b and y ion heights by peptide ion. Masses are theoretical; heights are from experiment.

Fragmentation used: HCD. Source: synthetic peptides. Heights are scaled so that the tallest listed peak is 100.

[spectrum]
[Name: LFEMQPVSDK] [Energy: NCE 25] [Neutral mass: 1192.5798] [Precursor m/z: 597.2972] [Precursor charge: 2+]
    Peak m/z    INTENSITY        label
======================================
    147.1128            2           y1
    261.1598           49           b2
    262.1397            3           y2
    349.1718           13           y3
    390.2024           22           b3
    448.2402            1           y4
    467.2209            2        y8 2+
    521.2429            5           b4
    540.7551           13        y9 2+
    545.2930           50           y5
    649.3014            7           b5
    673.3515           14           y6
    804.3920           40           y7
    845.4226            2           b7
    933.4346          100           y8
   1080.5031           19           y9

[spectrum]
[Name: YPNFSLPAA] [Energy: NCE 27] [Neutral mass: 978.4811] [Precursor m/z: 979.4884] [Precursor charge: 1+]
    Peak m/z    INTENSITY        label
======================================
    258.1448           26           y3
    261.1234            6           b2
    371.2289           12           y4
    375.1663           13           b3
    522.2347           24           b4
    605.3293            2           y6
    609.2667           24           b5
    722.3508          100           b6
    816.4250            5           y8
    819.4036            4           b7
    890.4407           10           b8

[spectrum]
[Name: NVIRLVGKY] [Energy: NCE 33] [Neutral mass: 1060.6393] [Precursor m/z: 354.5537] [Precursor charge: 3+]
    Peak m/z    INTENSITY        label
======================================
    182.0812          100           y1
    214.1186           12           b2
    233.6366            4        y4 2+
    310.1761           29           y2
    348.2318            2        b6 2+
    367.1976           88           y3
    368.2292           62        y6 2+
    424.7713           91        y7 2+
    466.2660           28           y4
    474.3055            3        y8 2+
    579.3501            8           y5
    695.4563            2           b6
    735.4512            6           y6
    848.5353            3           y7

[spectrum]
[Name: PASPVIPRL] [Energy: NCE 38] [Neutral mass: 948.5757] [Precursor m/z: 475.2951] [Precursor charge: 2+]
    Peak m/z    INTENSITY        label
======================================
    132.1019            2           y1
    169.0972           93           b2
    256.1292           32           b3
    288.2030            2           y2
    347.7342           12        y6 2+
    385.2558           50           y3
    498.3398           42           y4
    597.4083           43           y5
    694.4610          100           y6
    781.4930           76           y7
    852.5302           60           y8

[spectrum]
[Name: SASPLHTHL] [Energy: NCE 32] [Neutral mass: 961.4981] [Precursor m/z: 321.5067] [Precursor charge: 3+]
    Peak m/z    INTENSITY        label
======================================
    132.1019           16           y1
    159.0764           37           b2
    246.1084            2           b3
    254.1373           12        y4 2+
    269.1608          100           y2
    297.1557            3        b6 2+
    310.6794            9        y5 2+
    359.2057           35        y6 2+
    370.2085           50           y3
    402.7218            5        y7 2+
    507.2674           57           y4
    620.3515           33           y5
    717.4042           10           y6